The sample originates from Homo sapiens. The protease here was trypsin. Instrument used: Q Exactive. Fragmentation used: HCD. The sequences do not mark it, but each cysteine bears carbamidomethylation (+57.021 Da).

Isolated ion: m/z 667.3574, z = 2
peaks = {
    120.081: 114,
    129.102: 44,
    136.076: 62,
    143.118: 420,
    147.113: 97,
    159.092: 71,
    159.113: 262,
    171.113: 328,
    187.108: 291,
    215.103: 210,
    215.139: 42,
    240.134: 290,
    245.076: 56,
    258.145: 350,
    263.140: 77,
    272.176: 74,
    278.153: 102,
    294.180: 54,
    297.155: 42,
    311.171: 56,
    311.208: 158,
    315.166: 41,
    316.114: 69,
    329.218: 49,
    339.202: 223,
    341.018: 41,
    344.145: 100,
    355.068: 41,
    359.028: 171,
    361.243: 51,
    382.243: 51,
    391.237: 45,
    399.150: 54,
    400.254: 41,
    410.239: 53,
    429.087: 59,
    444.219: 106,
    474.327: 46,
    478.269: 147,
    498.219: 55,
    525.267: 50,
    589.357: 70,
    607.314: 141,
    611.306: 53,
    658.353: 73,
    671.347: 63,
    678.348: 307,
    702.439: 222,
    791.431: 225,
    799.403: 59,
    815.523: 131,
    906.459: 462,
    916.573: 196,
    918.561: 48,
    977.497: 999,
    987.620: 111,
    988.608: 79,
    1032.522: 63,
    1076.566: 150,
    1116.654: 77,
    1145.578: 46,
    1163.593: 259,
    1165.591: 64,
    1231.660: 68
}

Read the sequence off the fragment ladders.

From precursor m/z 667.3574 and charge 2+, the neutral mass comes to 1332.700 Da.

Series: y; read from: C-terminus; start: water plus a proton (19.018):
y1 147.113: +128.095 = K
y2 278.153: +131.040 = M
y3 391.237: +113.084 = L/I
y4 478.269: +87.032 = S
y5 607.314: +129.045 = E
y6 678.348: +71.034 = A
y7 791.431: +113.083 = L/I
y8 906.459: +115.028 = D
y9 977.497: +71.038 = A
y10 1076.566: +99.069 = V
y11 1163.593: +87.027 = S
Last y ion to MH+: 170.11 = a mass that would fit A + V, or G + L/I

b fragments, read from the N-terminus, starting with one proton (1.007):
b2 171.113: +170.106 = a mass that would fit A + V, or G + L/I
b3 258.145: +87.032 = S

Combined: <gap 170.106>SVADLAESLMK. These steps give only the mass of each gap. Mass does not tell L from I, so L stands for either.

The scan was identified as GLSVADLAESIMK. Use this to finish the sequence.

The gap of 170.106 is GL, calculated 170.106.
Its calculated mass is 1332.696 Da, and the precursor gives 1332.700.

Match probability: 0.99
Peak identities: 147.113: y1; 278.153: y2; 391.237: y3; 478.269: y4; 607.314: y5; 678.348: y6; 791.431: y7; 906.459: y8; 977.497: y9; 1076.566: y10; 1163.593: y11; 171.113: b2; 258.145: b3; 129.102: y1-H2O; 1145.578: y11-H2O; 240.134: b3-H2O; 339.202: b4-H2O; 410.239: b5-H2O; 525.267: b6-H2O; 143.118: a2; 658.353: p-H2O²⁺; 159.113: int. SV-CO; 187.108: int. SV